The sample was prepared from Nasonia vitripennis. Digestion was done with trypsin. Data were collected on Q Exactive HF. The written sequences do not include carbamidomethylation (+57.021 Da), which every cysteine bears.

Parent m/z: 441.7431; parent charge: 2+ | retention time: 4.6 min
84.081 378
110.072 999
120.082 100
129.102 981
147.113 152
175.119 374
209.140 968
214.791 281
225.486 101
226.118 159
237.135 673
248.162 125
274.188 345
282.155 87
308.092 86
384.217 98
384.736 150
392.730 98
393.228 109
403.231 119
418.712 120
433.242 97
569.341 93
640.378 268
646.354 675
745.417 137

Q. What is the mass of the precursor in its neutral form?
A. From (m/z − 1.00728) × 2 we get 881.472 Da.

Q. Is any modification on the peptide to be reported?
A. No modifications to list.

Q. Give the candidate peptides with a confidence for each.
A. HVKDEVR
P(correct): 0.99

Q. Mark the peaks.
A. y1+ = 175.119, y2+ = 274.188, y3+ = 403.231, y5+ = 646.354, y6+ = 745.417, b2+ = 237.135, a2+ = 209.140, K-NH3 immonium = 84.081, H immonium = 110.072

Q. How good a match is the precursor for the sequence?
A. Error -0.3 ppm vs. calculated m/z 441.7432.